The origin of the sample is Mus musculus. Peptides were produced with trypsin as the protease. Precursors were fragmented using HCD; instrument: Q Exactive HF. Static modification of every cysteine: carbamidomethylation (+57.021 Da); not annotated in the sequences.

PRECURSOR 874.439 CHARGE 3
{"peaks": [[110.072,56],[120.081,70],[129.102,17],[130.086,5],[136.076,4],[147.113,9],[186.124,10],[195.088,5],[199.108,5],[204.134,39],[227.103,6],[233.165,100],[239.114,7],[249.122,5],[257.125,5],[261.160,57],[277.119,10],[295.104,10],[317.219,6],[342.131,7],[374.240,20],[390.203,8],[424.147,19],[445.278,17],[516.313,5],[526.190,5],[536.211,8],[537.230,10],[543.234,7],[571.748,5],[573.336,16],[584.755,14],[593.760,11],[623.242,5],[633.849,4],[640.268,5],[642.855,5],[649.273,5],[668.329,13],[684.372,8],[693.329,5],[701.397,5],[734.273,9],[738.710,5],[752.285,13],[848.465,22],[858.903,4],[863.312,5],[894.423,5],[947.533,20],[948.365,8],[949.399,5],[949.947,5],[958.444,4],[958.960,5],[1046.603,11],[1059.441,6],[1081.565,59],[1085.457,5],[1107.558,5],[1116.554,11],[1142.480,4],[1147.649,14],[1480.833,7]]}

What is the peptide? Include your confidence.
1. LFEPEDGHSEPVHTVVFQGAAGIGK 99%

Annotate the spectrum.
Imm-H = 110.072, Imm-F = 120.081, y1-H2O = 129.102, y1-NH3 = 130.086, y1 = 147.113, y2-H2O = 186.124, int(GH) = 195.088, int(EP-CO) = 199.108, y2 = 204.134, int(EP) = 227.103, a2 = 233.165, int(HT) = 239.114, int(FE-CO) = 249.122, int(QGA) = 257.125, b2 = 261.160, int(FE) = 277.119, y3 = 317.219, int(PED) = 342.131, y4 = 374.240, b3 = 390.203, y5 = 445.278, y6 = 516.313, int(PEDGH) = 536.211, y7 = 573.336, int(PEDGHS) = 623.242, y13-H2O++ = 633.849, y13++ = 642.855, y8-NH3 = 684.372, y8 = 701.397, y9 = 848.465, y10 = 947.533, y11 = 1046.603, y22-H2O++ = 1107.558, y22++ = 1116.554, y12 = 1147.649, y15 = 1480.833

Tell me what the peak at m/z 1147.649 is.
Assignment for m/z 1147.649: y12, i.e. the last 12 residues (TVVFQGAAGIGK), charge 1+.